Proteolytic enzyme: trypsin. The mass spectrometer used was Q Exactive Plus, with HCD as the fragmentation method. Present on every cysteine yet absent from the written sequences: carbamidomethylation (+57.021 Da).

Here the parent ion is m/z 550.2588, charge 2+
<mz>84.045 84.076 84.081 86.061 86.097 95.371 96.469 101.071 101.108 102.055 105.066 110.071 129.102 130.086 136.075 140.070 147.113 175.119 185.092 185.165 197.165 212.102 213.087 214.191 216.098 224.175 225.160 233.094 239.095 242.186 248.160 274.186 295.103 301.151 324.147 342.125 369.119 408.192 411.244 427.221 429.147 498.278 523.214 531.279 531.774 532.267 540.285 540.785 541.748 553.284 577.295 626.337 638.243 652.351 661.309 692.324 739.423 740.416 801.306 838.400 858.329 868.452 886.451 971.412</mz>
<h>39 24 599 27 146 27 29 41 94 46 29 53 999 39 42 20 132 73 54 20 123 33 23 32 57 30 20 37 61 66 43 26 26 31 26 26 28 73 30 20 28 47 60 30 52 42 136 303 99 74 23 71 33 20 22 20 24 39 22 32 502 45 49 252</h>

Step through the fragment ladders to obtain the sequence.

Taking the precursor at m/z 550.2588 with its charge of 2+, we get a neutral mass of 1098.503 Da.

y ions: C-terminus first, starting mass water plus a proton (19.018):
y1 147.113: +128.095 = K
y2 248.160: +101.047 = T
y3 408.192: +160.032 = C(+57.02)
y4 523.214: +115.022 = D
y5 638.243: +115.029 = D
y6 801.306: +163.063 = Y
y7 858.329: +57.023 = G
y8 971.412: +113.083 = L/I
What is left from the last y ion to MH+: 128.10 = K

Take a proton (1.007) as the start and read the b series from the N-terminus:
b2 242.186: +241.179 = a gap consistent with K + L/I
b(n) 577.295: +335.109 = an open gap
b(n) 692.324: +115.029 = D
MH+ - H2O - last b ion: 389.18 = an open gap

This spectrum was matched to KIGYDDCTK, which has a computed mass of 1098.502 Da. The ladders do not distinguish L from I.

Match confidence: firm
Labelled peaks: y(1)-H2O = 129.102, imm K-NH3 = 84.081, y(7) = 858.329, y(8) = 971.412, imm L/I = 86.097, y(1) = 147.113, precursor-NH3++ = 541.748, a(1) = 101.108, y(3) = 408.192, b(2) = 242.186, y(4) = 523.214, y(2) = 248.160, imm Y = 136.075, y(1)-NH3 = 130.086, y(5) = 638.243, a(2) = 214.191, b(2)-H2O = 224.175, b(5) = 577.295, y(6) = 801.306, b(6) = 692.324, b(2)-NH3 = 225.160